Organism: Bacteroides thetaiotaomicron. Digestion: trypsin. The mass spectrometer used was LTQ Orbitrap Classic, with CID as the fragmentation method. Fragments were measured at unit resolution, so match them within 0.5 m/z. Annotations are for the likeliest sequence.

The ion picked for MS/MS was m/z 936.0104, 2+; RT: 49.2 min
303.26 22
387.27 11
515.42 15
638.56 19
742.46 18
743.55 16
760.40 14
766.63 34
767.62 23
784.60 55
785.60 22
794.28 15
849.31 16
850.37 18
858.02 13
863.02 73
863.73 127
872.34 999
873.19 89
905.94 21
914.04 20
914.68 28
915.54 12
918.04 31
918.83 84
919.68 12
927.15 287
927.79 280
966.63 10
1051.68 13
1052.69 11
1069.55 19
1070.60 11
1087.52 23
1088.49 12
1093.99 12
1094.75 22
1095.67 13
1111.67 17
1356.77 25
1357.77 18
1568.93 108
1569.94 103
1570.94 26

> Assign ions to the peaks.
303.26: y2+ | 784.60: y6+ | 760.40: b8+ | 1087.52: b11+ | 1356.77: b13+ | 1568.93: b15+ | 863.02: b16++ | 766.63: y6-H2O+ | 1094.75: y9-NH3+ | 927.15: precursor-H2O++ | 785.60: y6+ 13C | 1088.49: b11+ 13C | 1095.67: y9-NH3+ 13C | 1357.77: b13+ 13C | 1569.94: b15+ 13C

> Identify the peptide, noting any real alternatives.
VGGATFQVPTEIRPDRK
Estimated confidence: near certain, 99%
Not ruled out: none in contention